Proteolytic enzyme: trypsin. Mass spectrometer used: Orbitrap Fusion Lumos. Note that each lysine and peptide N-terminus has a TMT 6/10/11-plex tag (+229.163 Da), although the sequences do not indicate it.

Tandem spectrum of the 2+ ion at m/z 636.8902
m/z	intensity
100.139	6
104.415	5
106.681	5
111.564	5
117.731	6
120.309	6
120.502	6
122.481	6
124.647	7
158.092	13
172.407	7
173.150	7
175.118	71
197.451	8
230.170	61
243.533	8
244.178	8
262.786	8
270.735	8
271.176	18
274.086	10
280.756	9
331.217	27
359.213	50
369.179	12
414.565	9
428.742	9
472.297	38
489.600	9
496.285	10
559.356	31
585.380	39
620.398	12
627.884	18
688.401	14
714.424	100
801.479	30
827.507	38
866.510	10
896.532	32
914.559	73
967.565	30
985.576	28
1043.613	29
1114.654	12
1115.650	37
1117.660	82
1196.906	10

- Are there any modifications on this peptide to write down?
  Nope.

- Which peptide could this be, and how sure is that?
  EILELSALR
Match confidence: 99%
Runners-up: none in contention

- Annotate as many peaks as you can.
  * 158.09 = y1-NH3
* 175.12 = y1
* 230.17 = tag ion
* 271.18 = y2-NH3
* 331.22 = a1
* 359.21 = b1
* 472.30 = b2
* 559.36 = y5
* 585.38 = b3
* 627.88 = p-H2O++
* 688.40 = y6
* 714.42 = b4
* 801.48 = y7
* 827.51 = b5
* 896.53 = b6-H2O
* 914.56 = y8
* 967.57 = b7-H2O
* 985.58 = b7